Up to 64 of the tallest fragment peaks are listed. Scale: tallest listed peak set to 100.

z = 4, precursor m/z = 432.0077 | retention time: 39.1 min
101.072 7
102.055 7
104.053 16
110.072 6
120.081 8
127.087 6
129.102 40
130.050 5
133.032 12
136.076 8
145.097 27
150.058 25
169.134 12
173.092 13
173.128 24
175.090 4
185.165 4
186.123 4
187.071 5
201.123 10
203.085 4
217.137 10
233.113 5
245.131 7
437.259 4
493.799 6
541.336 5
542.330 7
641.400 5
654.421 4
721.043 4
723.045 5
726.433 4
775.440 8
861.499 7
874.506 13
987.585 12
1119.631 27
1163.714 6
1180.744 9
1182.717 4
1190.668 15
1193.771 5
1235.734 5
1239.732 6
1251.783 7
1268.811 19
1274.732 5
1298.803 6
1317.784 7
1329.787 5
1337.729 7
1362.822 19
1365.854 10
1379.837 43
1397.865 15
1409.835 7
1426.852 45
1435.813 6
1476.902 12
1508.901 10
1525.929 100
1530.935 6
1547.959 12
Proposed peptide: ADLKLLAKKAQAQPVM
Posterior probability: 99%
Elemental formula: C77H137N21O21S | Share of listed intensity explained: 21% | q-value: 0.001 | Species: Homo sapiens | Precursor neutral mass: 1724.002 Da | Stretches of unproven order: A1-D2, L3-L5, A7-Q11
Peaks accounted for:
ion	m/z
imm(Q)	101.072
imm(M)	104.053
y1+	150.058
b2+	187.071
b5+	541.336
b6+	654.421
b11-NH3+	1163.714
b11+	1180.744
b12+	1251.783
b13-NH3+	1362.822
b13+	1379.837
b14+	1476.902

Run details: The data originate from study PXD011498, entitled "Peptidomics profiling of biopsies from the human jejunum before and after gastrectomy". The sample derives from Homo sapiens. The sample: material: jejunum biopsy tissue; extract: peptides, guanidine HCl homogenate, acetonitrile precipitation, HLB solid phase extraction, reduced and alkylated. The experiment did not involve protease digestion of the sample. Mass spectrometer: Q Exactive.